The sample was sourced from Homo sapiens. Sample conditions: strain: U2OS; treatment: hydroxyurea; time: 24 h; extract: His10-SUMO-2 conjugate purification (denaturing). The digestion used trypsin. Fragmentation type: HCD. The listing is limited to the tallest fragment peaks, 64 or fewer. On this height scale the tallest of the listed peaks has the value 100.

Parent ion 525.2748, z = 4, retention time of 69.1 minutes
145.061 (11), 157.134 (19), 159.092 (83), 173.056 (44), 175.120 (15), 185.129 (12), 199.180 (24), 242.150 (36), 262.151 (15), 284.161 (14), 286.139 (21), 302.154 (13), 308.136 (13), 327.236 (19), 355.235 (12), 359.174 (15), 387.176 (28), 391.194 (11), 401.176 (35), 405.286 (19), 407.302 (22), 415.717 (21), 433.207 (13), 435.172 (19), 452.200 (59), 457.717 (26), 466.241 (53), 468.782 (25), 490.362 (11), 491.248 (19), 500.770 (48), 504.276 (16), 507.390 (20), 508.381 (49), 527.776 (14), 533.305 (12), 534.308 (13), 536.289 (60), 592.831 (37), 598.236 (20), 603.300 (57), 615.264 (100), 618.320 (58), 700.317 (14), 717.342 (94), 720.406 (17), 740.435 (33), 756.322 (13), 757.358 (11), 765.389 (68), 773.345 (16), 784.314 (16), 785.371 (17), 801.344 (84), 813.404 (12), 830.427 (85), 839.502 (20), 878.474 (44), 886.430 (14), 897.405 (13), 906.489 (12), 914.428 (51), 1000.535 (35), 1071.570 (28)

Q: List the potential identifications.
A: [+43.0058]-RHDYWLLAGIINHGYAR - 0.99

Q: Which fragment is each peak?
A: 615.264 [b4], 717.342 [y6], 830.427 [y7], 801.344 [b5], 159.092 [imm(W)], 536.289 [y10++], 452.200 [b3], 603.300 [y5], 466.241 [y4], 914.428 [b6], 500.770 [y9++], 592.831 [y11++], 242.150 [internal LAG], 1000.535 [y9], 401.176 [b5++], 1071.570 [y10], 457.717 [b6++], 415.717 [y7++], 598.236 [b4-NH3], 435.172 [b3-NH3], 157.134 [internal LA-CO], 784.314 [b5-NH3], 773.345 [a5], 175.120 [y1], 359.174 [y6++], 527.776 [y10-NH3++], 886.430 [a6], 700.317 [y6-NH3], 302.154 [y5++], 897.405 [b6-NH3], 308.136 [b4++], 355.235 [internal LLAG], 185.129 [internal LA], 813.404 [y7-NH3]

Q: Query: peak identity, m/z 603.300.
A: It is y5 at m/z 603.300: the last 5 residues (HGYAR), charge 1+.

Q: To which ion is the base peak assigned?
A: You are looking at b4 at m/z 615.264, which corresponds to the first 4 residues (RHDY), charge 1+.

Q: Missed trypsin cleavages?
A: Number missed: 1, directly after R1.